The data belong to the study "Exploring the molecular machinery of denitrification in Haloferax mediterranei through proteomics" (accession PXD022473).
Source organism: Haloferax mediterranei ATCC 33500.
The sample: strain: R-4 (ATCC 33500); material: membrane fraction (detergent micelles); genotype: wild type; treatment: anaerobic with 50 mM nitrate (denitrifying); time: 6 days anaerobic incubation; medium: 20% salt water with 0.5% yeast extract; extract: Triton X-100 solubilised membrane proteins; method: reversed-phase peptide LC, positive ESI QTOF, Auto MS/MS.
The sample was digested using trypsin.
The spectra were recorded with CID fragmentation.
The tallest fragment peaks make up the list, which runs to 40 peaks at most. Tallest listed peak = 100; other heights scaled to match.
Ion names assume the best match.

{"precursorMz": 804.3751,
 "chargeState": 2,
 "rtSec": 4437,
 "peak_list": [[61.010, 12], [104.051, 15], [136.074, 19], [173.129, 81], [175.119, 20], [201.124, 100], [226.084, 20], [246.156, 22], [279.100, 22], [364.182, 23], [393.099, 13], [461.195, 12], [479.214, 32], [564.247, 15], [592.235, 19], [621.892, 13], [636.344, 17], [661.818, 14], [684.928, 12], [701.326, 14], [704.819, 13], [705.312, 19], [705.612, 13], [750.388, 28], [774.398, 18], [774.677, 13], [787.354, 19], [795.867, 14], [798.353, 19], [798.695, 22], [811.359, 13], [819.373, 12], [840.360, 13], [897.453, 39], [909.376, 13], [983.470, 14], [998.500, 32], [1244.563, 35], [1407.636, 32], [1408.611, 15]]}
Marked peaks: 175.119 -> y1, 246.156 -> y2, 636.344 -> y5, 750.388 -> y6, 897.453 -> y7, 998.500 -> y8, 1244.563 -> y10, 1407.636 -> y11, 201.124 -> b2, 364.182 -> b3, 479.214 -> b4, 461.195 -> b4-H2O, 592.235 -> b5-H2O, 840.360 -> b7-H2O, 173.129 -> a2, 795.867 -> precursor-NH3++, 104.051 -> imm(M), 136.074 -> imm(Y)
Peptide: TVYDMTFNYNLAR - strong
Molecular formula: C72H106N18O22S; Calculated mass: 1606.7450 Da; Precursor mass error: -5.8 ppm; Matched intensity: 62%; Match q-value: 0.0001; From protein: DUF7998 domain-containing protein (HFX_2182, I3R6L1); Residues: 61-73; Precursor neutral mass: 1606.736 Da; Residues the ladder does not order: T1-V2, Y9-L11